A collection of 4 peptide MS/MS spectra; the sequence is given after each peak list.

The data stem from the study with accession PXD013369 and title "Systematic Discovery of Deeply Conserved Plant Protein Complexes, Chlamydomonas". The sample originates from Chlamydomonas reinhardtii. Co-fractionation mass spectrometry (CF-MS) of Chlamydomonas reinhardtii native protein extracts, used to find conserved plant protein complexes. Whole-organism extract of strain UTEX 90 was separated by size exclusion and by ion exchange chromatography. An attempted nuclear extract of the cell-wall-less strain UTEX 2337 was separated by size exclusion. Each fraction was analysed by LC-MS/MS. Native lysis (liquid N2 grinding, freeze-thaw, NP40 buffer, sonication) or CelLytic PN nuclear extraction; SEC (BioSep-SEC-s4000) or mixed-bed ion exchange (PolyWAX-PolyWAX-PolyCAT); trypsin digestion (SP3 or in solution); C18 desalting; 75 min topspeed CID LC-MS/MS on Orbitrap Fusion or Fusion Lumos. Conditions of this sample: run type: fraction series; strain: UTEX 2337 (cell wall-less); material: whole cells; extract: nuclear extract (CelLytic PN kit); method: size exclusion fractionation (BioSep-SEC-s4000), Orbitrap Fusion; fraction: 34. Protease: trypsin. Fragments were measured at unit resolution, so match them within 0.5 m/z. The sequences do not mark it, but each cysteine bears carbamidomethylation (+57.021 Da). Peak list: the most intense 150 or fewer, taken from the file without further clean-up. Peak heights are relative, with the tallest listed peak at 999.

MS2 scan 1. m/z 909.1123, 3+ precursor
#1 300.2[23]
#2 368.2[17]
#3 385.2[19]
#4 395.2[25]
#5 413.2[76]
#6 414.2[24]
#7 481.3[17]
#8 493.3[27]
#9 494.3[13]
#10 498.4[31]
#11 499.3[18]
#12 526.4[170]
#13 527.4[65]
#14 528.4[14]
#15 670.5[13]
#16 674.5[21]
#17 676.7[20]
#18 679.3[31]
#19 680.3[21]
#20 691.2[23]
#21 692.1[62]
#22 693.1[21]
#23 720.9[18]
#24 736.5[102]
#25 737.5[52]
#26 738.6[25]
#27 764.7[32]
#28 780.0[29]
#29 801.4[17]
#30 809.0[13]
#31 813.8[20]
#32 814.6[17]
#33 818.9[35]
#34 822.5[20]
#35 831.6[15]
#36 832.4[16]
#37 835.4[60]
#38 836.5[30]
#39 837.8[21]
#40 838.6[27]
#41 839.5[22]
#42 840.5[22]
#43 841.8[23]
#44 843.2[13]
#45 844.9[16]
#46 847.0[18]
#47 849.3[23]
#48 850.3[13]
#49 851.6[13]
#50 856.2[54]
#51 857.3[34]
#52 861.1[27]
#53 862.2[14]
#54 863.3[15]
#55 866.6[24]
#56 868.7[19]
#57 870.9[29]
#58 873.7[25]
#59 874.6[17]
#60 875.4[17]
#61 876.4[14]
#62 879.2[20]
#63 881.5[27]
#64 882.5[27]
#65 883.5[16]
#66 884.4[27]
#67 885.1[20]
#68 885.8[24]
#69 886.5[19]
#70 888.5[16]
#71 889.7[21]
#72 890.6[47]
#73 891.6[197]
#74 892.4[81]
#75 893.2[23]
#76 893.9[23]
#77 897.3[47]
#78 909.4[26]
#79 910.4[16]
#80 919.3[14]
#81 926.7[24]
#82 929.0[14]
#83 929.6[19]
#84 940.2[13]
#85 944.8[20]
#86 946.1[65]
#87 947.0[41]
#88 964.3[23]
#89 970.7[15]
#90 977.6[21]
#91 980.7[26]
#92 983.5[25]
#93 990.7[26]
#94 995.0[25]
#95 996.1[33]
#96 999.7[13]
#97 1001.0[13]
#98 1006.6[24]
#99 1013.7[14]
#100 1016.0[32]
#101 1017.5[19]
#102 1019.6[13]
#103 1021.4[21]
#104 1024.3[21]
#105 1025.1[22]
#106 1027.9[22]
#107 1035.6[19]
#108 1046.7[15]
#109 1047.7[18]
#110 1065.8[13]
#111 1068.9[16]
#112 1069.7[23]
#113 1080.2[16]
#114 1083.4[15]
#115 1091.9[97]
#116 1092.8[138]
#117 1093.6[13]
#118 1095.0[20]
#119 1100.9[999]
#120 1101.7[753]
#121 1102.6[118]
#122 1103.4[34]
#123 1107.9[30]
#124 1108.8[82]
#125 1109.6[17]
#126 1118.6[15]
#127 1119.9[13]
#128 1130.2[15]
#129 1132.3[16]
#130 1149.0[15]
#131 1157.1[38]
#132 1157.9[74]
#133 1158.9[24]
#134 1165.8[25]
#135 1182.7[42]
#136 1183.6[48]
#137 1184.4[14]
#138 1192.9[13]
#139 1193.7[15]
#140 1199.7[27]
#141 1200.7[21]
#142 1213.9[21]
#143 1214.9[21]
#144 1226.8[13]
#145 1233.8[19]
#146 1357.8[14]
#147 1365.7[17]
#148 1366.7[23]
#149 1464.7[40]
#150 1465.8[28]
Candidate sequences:
- GLELIPSENFVSASVM[+15.9949]EAVGSVMTNK - very strong, 99%
Modified residues: oxidation on M16
Neutral mass: 2724.315 Da
Residues the ladder does not order: G1-E3, P6-V11, S12-A18, G20-V22, M23-K26
Fragment ions:
* 493.3 = y4
* 736.5 = y7
* 835.4 = y8
* 1100.9 = y21(2+)
* 1213.9 = y23(2+)
* 300.2 = b3
* 413.2 = b4
* 526.4 = b5
* 1199.7 = b11
* 1091.9 = y21-H2O(2+)
* 414.2 = b4 iso1
* 527.4 = b5 iso1
* 737.5 = y7 iso1
* 836.5 = y8 iso1
* 1200.7 = b11 iso1

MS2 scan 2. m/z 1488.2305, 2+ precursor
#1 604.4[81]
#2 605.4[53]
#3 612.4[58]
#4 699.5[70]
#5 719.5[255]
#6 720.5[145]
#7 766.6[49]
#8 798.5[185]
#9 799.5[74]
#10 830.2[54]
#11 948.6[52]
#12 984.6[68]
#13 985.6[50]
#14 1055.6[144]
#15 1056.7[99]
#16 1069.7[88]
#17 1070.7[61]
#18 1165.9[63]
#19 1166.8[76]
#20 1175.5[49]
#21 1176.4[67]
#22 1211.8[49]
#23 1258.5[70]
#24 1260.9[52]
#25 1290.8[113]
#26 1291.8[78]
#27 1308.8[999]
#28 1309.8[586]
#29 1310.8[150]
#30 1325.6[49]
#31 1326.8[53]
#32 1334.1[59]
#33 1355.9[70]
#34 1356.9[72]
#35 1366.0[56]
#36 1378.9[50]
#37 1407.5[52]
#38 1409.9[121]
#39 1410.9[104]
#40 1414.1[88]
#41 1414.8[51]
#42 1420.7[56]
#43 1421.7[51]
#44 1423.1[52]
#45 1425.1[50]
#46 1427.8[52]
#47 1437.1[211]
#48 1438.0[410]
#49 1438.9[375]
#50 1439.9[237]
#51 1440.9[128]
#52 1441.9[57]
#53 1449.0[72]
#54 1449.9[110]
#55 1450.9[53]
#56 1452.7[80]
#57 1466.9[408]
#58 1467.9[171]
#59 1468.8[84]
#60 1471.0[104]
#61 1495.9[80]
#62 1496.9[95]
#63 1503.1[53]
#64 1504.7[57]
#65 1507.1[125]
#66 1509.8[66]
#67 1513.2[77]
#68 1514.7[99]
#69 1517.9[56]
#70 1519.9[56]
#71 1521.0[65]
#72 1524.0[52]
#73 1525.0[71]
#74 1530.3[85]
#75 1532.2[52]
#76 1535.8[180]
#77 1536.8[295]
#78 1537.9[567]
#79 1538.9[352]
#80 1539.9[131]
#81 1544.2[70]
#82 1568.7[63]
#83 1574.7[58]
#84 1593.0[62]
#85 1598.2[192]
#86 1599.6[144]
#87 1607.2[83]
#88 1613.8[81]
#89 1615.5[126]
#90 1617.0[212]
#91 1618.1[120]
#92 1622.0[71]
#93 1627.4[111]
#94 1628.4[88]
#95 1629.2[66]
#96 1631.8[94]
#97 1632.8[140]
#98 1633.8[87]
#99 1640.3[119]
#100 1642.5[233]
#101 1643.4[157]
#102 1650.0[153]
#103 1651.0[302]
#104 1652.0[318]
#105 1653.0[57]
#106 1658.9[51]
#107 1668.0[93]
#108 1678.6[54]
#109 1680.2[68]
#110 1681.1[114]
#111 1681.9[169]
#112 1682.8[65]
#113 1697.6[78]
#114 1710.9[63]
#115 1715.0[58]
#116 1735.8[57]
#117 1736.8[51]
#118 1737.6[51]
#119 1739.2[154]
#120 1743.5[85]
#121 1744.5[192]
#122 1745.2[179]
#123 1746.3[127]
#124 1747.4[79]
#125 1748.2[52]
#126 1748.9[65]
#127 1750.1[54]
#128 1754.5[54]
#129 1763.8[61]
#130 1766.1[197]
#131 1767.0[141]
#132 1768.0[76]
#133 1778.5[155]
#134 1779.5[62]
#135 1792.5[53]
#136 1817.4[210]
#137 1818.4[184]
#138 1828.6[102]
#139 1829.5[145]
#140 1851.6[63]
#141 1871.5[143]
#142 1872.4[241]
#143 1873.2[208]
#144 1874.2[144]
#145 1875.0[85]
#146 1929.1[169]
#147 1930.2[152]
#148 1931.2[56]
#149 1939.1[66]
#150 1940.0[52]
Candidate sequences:
- MNSQVSSLSLYDIAGTPGVAADVSHINTK - strong, 90%
Modified residues: none
Neutral mass: 2974.446 Da
Residues the ladder does not order: M1-L10, G18-V19, A21-D22, H25-K29
Fragment ions:
* 612.4 = y5
* 699.5 = y6
* 798.5 = y7
* 984.6 = y9
* 1055.6 = y10
* 1211.8 = y12
* 1308.8 = y13
* 1409.9 = y14
* 1466.9 = y15
* 1537.9 = y16
* 1651.0 = y17
* 1766.1 = y18
* 1929.1 = y19
* 1325.6 = b12
* 1509.8 = b14
* 1668.0 = b16
* 1290.8 = y13-H2O
* 1519.9 = y16-H2O
* 1748.9 = y18-NH3
* 799.5 = y7 iso1
* 985.6 = y9 iso1
* 1056.7 = y10 iso1
* 1309.8 = y13 iso1
* 1410.9 = y14 iso1
* 1467.9 = y15 iso1
* 1538.9 = y16 iso1
* 1652.0 = y17 iso1
* 1750.1 = y18-NH3 iso1
* 1767.0 = y18 iso1
* 1930.2 = y19 iso1

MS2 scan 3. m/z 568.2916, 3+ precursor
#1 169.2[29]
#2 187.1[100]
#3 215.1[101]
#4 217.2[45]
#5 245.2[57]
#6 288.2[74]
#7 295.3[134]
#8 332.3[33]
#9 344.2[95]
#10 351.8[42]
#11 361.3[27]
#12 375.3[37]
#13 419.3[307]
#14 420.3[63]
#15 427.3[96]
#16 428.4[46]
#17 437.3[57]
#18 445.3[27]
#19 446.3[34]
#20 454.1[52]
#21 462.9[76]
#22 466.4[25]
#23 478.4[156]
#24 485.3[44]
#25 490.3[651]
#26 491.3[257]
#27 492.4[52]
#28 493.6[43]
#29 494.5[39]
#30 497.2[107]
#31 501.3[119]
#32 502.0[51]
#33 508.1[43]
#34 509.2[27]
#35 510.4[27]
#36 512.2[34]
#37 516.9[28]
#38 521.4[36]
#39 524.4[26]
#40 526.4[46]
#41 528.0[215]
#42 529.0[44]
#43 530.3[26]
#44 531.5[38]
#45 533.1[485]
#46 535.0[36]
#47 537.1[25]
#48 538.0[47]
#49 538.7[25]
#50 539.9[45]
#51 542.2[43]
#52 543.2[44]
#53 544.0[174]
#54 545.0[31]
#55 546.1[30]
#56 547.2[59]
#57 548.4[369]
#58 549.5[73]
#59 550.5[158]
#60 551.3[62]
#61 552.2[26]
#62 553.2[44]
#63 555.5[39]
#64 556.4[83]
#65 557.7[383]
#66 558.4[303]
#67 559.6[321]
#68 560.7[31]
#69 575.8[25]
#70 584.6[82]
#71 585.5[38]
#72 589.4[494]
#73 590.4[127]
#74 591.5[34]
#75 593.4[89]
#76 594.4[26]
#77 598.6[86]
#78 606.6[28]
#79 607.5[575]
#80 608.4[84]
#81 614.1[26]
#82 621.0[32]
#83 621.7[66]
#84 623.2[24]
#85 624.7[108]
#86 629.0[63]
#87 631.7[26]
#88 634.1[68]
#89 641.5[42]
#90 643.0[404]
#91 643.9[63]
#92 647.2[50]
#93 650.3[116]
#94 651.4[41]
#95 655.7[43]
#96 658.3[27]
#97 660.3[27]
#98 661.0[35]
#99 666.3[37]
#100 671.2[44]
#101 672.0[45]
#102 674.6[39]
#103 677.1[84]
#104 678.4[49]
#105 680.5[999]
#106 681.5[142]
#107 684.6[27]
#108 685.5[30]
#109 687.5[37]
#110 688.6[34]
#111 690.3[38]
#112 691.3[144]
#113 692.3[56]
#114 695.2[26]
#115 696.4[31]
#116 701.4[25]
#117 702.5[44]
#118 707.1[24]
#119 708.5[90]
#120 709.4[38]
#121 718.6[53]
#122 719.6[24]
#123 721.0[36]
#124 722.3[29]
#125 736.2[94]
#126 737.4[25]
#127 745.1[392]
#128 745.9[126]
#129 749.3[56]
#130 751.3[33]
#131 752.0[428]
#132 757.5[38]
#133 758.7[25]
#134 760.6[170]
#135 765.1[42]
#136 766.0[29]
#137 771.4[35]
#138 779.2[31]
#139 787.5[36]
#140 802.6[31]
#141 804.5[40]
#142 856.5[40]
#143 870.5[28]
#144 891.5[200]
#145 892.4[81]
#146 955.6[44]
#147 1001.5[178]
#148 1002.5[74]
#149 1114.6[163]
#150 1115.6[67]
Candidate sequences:
- GTGSASEVLAGALKDNGR - strong, 90%
Modified residues: none
Neutral mass: 1701.853 Da
Residues the ladder does not order: G1-A12, K14-R18
Fragment ions:
* 589.4 = y5
* 1001.5 = b12
* 501.3 = b12(2+)
* 1114.6 = b13
* 215.1 = y2-NH3
* 295.3 = y5(2+) or y9-H2O(3+)
* 557.7 = y11(2+) or b13(2+)
* 590.4 = y5 iso1
* 1002.5 = b12 iso1
* 1115.6 = b13 iso1

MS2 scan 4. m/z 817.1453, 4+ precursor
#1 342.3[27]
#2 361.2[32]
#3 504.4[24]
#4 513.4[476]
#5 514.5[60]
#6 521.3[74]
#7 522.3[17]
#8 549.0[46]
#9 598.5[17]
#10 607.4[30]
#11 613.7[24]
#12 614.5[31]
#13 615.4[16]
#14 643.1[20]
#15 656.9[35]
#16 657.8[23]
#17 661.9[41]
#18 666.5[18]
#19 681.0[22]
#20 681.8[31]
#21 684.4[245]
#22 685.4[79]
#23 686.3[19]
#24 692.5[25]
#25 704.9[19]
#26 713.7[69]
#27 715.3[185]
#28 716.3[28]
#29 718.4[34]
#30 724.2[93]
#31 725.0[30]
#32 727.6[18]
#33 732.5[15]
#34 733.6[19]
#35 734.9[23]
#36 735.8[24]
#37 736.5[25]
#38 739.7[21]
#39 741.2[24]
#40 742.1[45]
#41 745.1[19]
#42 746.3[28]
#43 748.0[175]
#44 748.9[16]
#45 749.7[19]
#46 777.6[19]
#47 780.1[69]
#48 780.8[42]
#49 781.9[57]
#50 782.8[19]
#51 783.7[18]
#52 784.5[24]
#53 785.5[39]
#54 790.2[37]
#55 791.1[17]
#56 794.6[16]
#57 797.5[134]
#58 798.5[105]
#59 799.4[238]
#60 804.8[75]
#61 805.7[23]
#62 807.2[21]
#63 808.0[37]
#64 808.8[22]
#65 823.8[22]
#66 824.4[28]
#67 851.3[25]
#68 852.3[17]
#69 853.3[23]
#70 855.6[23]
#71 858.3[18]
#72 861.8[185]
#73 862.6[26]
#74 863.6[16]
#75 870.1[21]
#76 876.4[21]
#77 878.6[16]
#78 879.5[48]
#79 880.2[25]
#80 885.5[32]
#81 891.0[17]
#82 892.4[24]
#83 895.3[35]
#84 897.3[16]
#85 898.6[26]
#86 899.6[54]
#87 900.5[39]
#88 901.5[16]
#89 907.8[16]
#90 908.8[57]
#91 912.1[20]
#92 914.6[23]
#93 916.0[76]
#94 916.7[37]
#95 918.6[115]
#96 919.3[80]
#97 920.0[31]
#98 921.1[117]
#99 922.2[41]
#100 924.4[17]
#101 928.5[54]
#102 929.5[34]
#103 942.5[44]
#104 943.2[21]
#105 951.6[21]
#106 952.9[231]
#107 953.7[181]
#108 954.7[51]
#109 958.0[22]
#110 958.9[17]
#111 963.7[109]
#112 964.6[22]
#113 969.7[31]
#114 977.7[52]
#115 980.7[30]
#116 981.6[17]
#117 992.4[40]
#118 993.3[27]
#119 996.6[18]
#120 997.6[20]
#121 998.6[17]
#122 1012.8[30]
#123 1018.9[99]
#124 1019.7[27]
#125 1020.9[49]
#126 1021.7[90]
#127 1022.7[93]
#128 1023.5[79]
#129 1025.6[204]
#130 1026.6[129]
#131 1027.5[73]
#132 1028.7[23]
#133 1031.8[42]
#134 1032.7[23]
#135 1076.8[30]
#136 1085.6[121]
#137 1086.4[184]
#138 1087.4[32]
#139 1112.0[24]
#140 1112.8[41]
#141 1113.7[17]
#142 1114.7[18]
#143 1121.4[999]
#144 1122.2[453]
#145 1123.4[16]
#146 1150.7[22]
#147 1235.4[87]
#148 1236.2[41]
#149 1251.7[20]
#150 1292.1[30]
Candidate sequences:
- KVLNSVAMDGVVVIGEGEKDEAPMLYCGER - very strong, 99%
Modified residues: only the fixed ones
Neutral mass: 3264.552 Da
Residues the ladder does not order: K1-I14, G15-G17, E18-K19, D20-E21, G28-R30
Fragment ions:
* 361.2 = y3
* 521.3 = y4
* 684.4 = y5
* 797.5 = y6
* 928.5 = y7
* 1025.6 = y8
* 513.4 = y8(2+)
* 799.4 = y13(2+)
* 921.1 = y16(2+)
* 963.7 = b19(2+)
* 1085.6 = b21(2+)
* 724.2 = b21(3+)
* 1121.4 = b22(2+)
* 748.0 = b22(3+)
* 1235.4 = b24(2+)
* 861.8 = b25(3+)
* 522.3 = y4 iso1
* 685.4 = y5 iso1
* 929.5 = y7 iso1
* 1026.6 = y8 iso1